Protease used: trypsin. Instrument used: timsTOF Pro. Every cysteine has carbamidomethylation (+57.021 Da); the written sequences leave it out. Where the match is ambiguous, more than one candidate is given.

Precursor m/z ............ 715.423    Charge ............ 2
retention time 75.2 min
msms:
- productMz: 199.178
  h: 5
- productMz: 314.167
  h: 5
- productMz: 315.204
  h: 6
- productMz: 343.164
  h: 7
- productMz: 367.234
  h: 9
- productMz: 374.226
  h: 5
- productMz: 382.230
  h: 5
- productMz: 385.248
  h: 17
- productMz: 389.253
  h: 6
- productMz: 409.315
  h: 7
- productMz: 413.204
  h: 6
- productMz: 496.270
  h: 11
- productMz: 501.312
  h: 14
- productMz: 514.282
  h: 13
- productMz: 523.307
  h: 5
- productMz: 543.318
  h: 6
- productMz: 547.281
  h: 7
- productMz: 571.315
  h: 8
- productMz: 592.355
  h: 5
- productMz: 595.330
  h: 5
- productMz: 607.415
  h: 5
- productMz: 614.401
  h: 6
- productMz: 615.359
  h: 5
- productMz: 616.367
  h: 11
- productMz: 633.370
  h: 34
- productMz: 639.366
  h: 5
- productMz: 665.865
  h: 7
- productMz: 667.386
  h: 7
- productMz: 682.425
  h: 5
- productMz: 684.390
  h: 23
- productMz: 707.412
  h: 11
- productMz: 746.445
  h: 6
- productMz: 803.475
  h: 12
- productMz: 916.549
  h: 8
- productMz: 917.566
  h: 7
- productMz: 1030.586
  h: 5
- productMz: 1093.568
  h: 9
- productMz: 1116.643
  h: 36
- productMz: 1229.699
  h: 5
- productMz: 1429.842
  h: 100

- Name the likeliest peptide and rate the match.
  SLLAELGLPFKKN 0.99

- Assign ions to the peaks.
  314.167 = internal-LAE; 367.234 = b4-H2O; 385.248 = b4; 389.253 = y3; 496.270 = b5-H2O; 514.282 = b5; 523.307 = y9++; 615.359 = y11++; 633.370 = y5; 684.390 = b7; 746.445 = y6; 803.475 = y7; 916.549 = y8; 1116.643 = y10; 1429.842 = prec

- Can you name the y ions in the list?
  y3, y5, y6, y7, y8, y9, y10 and y11.